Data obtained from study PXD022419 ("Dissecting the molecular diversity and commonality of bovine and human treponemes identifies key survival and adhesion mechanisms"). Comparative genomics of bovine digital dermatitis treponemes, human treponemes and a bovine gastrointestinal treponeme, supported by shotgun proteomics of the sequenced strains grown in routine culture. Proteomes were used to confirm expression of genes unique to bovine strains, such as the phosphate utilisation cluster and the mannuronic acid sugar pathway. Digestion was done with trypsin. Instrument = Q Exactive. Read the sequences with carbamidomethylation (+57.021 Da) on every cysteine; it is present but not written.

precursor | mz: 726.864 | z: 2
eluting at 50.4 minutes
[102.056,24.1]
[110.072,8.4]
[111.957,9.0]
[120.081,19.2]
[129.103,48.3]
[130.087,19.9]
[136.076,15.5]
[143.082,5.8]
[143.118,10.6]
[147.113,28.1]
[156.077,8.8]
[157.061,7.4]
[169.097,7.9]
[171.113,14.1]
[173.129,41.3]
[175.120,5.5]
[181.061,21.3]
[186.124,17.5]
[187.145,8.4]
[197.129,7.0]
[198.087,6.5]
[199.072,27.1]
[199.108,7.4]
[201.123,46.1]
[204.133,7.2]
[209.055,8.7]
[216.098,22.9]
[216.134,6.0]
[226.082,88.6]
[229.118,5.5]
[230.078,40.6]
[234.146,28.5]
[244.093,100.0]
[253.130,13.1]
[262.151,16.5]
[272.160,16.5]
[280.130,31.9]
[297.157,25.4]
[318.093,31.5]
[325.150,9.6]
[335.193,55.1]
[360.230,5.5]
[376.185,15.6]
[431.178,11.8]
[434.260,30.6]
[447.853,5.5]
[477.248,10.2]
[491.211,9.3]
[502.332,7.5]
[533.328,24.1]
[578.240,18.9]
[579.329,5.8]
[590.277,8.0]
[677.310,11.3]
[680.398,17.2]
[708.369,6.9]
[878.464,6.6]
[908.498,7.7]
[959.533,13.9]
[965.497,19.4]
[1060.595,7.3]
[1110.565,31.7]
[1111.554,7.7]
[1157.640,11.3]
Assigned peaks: y1 +K = 147.11 | y2 +S = 234.15 | y3 +T = 335.19 | y4 +V = 434.26 | y5 +V = 533.33 | y6 +F = 680.40 | y8 +DL = 908.50 | y10 +SD = 1110.57 | b2 +EN = 244.09 | y1-H2O = 129.10 | y1-NH3 = 130.09 | y2-H2O = 216.13 | b2-H2O = 226.08 | b3-H2O = 325.15 | a1 = 102.06 | a2 = 216.10 | VT-CO internal = 173.13 | VT internal = 201.12 | DL internal = 229.12 | SDD internal = 318.09 | LFV internal = 360.23 | DLF internal = 376.19 | SDDL internal = 431.18 | DDLF internal = 491.21 | imm. F = 120.08
Putative IDs:
1. ENVSDDLFVVTSK (99%)
Modified residues: none
Chemical formula: C63H101N15O24
Monoisotopic mass: 1451.7144 Da
Intensity explained: 60%
Protein match: Putative exported beta-lactamase protein (TPE_2035, S6A8V9)
Location: 20-32
Specificity: one end was not made by the enzyme
Residues the ladder does not order: E1-N2, S4-D5, D6-L7